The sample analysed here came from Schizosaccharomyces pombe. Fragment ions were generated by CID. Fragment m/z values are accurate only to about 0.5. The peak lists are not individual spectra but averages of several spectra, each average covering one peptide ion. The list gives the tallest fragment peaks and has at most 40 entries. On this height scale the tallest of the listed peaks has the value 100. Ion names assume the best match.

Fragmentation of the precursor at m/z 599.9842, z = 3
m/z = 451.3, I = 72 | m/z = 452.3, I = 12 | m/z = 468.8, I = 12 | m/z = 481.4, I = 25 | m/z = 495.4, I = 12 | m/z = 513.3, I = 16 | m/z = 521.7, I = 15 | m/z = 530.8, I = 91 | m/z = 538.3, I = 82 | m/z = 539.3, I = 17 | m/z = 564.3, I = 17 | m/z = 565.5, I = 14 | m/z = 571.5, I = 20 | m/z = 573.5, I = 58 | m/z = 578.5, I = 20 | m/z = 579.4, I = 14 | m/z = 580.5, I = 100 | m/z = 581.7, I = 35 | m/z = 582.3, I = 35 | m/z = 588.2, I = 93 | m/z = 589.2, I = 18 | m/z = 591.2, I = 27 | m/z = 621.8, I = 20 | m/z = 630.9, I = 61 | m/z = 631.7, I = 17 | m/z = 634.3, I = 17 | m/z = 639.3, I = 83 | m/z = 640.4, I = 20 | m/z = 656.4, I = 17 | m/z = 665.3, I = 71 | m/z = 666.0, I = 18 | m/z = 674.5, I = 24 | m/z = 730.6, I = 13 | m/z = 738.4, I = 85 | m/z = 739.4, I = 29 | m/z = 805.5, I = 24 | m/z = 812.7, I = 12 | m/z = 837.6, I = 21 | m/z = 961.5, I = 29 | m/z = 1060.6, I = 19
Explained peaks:
y3	451.3
y4	538.3
y5	639.3
y6	738.4
y7	837.6
y8^2	468.8
y11^2	634.3
y15^2	805.5
b10	961.5
b10^2	481.4
b11	1060.6
b11^2	530.8
b12^2	580.5
b13^2	630.9
b14^2	674.5
b16^2	812.7
y9-H2O^2	495.4
b6-H2O	513.3
b12-H2O^2	571.5
b14-H2O^2	665.3
y3 13C	452.3
y4 13C	539.3
y5 13C	640.4
y6 13C	739.4
Sequence: TSATGIPYAVVVTSFER, 0.99
Modified residues: none
Monoisotopic mass: 1796.9309 Da
Source protein: UDP-glucose:glycoprotein glucosyltransferase (gpt1, Q09140)
Location: 161-177
Species: Schizosaccharomyces pombe
Residues the ladder does not order: T1-S2, A3-I6, P7-A9, F15-E16